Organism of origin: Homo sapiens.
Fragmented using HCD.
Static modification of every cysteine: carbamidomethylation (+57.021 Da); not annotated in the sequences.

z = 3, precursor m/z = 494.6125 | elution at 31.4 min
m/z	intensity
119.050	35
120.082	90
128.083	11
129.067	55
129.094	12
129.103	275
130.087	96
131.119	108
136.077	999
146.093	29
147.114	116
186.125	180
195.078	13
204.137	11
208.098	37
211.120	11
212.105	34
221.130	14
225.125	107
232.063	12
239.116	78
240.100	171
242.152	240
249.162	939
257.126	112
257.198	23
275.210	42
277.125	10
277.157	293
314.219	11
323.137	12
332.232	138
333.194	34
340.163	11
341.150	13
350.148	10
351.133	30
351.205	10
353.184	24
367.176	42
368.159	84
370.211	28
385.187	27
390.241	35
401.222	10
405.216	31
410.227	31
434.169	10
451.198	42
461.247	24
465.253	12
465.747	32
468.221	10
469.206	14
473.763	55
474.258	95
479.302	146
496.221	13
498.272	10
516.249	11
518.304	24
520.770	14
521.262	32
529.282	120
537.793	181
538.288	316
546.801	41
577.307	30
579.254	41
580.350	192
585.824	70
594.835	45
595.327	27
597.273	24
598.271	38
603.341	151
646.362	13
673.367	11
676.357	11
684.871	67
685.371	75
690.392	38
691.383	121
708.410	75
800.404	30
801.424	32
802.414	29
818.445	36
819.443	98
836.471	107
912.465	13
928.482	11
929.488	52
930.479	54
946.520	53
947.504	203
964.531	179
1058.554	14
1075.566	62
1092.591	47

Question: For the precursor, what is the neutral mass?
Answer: Result 1480.816 Da; calc: (m/z − 1.00728) × 3.

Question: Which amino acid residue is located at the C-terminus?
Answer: K = lysine.

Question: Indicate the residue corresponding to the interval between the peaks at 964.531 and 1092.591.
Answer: A gap of 128.060 fits glutamine (Q), residue mass 128.059.

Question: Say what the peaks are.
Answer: 120.082 [immonium F] | 129.103 [y1-H2O+] | 130.087 [y1-NH3+] | 136.077 [immonium Y] | 147.114 [y1+] | 186.125 [internal GK] | 242.152 [internal LQ] | 249.162 [a2+] | 257.126 [internal QQ] | 257.198 [y2-H2O+] | 275.210 [y2+] | 277.157 [b2+] | 314.219 [y3-H2O+] | 332.232 [y3+] | 333.194 [internal FGK] | 370.211 [internal LQQ] | 385.187 [internal QQQ] | 390.241 [b3+] | 405.216 [internal YLQ] | 410.227 [y7-NH3++] | 473.763 [y8-H2O++] | 474.258 [y8-NH3++] | 479.302 [y4+] | 498.272 [internal LQQQ] | 518.304 [b4+] | 537.793 [y9-H2O++] | 538.288 [y9-NH3++] | 546.801 [y9++] | 580.350 [y5+] | 603.341 [y10++] | 646.362 [b5+] | 676.357 [y11-NH3++] | 684.871 [y11++] | 685.371 [y11++ 13C] | 691.383 [y6-NH3+] | 708.410 [y6+] | 819.443 [y7-NH3+] | 836.471 [y7+] | 946.520 [y8-H2O+] | 947.504 [y8-NH3+] | 964.531 [y8+] | 1075.566 [y9-NH3+] | 1092.591 [y9+]

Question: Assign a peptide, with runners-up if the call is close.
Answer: LYLQQQQTFGKK, high

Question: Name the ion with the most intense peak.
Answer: The ion at m/z 136.077 is immonium Y, corresponding to the immonium ion of tyrosine.

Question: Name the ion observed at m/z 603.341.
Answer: The peak at m/z 603.341 comes from y10++, that is, the last 10 residues (LQQQQTFGKK), charge 2+.